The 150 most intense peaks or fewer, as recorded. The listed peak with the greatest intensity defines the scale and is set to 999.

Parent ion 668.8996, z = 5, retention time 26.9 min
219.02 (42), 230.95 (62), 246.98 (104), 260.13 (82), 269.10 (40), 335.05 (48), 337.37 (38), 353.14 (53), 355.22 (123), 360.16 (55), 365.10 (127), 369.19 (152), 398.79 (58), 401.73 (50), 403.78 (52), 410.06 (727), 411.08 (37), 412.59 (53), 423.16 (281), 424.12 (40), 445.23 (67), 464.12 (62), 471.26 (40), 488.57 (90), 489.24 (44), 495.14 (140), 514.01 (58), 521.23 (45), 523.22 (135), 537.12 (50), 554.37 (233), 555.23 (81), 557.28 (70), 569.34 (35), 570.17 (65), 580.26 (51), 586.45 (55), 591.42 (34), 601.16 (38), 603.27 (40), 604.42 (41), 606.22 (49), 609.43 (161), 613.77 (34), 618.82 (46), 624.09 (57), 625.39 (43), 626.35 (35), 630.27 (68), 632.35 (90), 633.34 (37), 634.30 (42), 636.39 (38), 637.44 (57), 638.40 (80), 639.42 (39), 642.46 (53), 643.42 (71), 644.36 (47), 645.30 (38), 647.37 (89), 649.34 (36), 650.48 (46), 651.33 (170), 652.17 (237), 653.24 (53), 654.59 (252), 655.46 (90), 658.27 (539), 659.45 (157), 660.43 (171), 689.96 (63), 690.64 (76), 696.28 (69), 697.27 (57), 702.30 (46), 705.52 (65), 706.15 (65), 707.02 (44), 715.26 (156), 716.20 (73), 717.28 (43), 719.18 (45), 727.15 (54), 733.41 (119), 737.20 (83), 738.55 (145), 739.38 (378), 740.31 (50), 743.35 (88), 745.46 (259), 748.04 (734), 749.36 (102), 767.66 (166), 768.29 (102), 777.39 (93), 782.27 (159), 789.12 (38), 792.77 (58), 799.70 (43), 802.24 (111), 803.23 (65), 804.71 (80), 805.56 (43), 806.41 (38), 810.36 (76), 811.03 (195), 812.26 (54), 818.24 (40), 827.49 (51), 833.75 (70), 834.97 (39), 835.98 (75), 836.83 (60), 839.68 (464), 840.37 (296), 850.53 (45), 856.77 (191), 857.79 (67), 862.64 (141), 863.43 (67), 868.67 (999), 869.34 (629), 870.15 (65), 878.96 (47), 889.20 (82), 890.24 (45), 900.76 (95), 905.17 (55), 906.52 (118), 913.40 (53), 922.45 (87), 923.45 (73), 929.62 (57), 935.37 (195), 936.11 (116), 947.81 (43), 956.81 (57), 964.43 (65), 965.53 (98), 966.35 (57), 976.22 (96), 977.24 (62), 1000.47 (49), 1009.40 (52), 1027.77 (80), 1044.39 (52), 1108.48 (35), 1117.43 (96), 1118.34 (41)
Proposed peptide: SKHPSSISSESFHEESSSSSEMSSSGGHFGLK
P(correct): 0.99
Mods: none
Precursor mass error: +0.9 ppm
Intensity explained: 22%
Backbone bonds with an ion: 10 of 31
Source protein: Seminal vesicle secretory protein 5 (Svs5, P30933)
Location: 68-99
Precursor neutral mass: 3339.462 Da
Stretches of unproven order: S1-H3, P4-I7, S9-H13, E14-S17, S18-E21, M22-S24, G27-G30, L31-K32
Marked peaks: y2 260.13, y6 658.27, y7 715.26, y8 802.24, y11^2 554.37, y15^2 749.36, y19^2 965.53, y24^3 839.68, y25^3 868.67, b3 353.14, b7 737.20, b7^2 369.19, b17^2 922.45, b21^2 1117.43, y6 13C 659.45, y7 13C 716.20, y8 13C 803.23

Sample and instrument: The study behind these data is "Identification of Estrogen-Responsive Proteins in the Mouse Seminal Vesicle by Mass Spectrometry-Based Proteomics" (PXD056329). The origin of the sample is Mus musculus. Recorded for this sample: strain: CD-1; material: seminal vesicle; health: orchidectomized; treatment: vehicle (corn oil); time: 5 days daily injection, 24 h after last dose. The digestion used trypsin. What were the spectra measured on? LTQ Orbitrap Velos. Fragments were measured at unit resolution, so match them within 0.5 m/z.